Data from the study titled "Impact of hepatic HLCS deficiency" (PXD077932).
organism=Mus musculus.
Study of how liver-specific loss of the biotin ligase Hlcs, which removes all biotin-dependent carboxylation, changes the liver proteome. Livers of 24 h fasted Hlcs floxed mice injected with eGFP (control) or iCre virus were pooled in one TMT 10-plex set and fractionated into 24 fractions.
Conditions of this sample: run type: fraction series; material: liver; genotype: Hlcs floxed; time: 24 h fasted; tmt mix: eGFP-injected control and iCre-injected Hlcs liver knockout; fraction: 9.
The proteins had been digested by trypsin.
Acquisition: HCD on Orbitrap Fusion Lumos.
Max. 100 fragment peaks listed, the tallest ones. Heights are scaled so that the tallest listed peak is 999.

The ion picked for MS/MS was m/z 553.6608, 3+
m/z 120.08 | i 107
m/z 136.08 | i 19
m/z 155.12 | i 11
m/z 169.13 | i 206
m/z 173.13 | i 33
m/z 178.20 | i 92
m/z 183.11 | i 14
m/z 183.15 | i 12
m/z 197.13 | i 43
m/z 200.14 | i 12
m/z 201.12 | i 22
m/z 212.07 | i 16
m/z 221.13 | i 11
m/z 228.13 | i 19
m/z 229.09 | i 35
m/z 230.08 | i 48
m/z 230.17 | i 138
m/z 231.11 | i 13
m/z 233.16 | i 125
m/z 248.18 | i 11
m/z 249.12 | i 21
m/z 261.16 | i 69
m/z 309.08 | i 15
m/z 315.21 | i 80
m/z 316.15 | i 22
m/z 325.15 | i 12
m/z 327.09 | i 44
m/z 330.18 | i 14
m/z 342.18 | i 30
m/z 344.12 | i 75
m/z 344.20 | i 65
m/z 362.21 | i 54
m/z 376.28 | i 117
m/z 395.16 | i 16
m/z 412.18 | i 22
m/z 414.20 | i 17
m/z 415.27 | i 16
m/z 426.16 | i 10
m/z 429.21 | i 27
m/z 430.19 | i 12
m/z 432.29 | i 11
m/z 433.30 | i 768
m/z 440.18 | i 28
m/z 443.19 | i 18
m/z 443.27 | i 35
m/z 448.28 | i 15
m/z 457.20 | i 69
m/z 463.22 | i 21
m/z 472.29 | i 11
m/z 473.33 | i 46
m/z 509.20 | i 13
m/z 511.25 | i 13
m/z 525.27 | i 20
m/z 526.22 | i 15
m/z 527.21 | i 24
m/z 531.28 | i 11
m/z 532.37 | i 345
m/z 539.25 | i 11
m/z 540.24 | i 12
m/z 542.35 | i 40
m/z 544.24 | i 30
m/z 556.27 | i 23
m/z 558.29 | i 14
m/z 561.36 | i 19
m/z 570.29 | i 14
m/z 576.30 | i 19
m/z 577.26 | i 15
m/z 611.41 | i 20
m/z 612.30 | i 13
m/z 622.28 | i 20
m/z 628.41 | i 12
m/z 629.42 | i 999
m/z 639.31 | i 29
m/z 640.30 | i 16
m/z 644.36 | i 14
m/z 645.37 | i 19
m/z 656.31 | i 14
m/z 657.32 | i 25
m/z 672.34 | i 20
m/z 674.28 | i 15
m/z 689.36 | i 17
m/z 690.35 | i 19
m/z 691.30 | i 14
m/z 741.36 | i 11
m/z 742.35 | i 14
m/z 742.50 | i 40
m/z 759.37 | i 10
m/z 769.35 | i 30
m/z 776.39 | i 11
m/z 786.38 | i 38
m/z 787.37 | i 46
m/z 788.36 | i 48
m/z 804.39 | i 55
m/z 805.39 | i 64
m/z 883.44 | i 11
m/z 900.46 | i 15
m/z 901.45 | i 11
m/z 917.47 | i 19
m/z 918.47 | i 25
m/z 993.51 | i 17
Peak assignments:
y_1: 376.28
y_2: 433.30
y_3: 532.37
y_4: 629.42
y_4^2: 315.21
y_5: 742.50
b_2: 261.16
b_3: 362.21
b_5: 576.30
b_6: 690.35
b_7: 804.39
b_8: 917.47
y_4-H2O: 611.41
b_3-H2O: 344.20
b_4-H2O: 443.27
b_5-H2O: 558.29
b_6-H2O: 672.34
b_7-H2O: 786.38
a_2: 233.16
a_7: 776.39
int(PV-CO): 169.13
int(TV-CO): 173.13
int(TV-H2O): 183.11
int(PV): 197.13
int(NL-CO): 200.14
int(TV): 201.12
int(FT-CO): 221.13
int(NL): 228.13
int(NN): 229.09
int(DN): 230.08
int(FT-H2O): 231.11
int(FT): 249.12
int(TVD): 316.15
int(NNL): 342.18
int(DNN): 344.12
int(TVDN): 430.19
int(VDNN): 443.19
int(DNNL): 457.20
int(FTVD): 463.22
imm(F): 120.08
whole tag: 230.17
Best hit: IFTVDNNLLPVGK[TMT6plex]
How sure: confident, 99%
PTMs: a TMT 6/10/11-plex tag on K13
Molecular formula: C74[13C]4H128N17[15N]O21
Calculated monoisotopic mass: 1657.9606 Da
Explained intensity: 76%
Backbone bonds with an ion: 10 of 12
Protein's organism: Mus musculus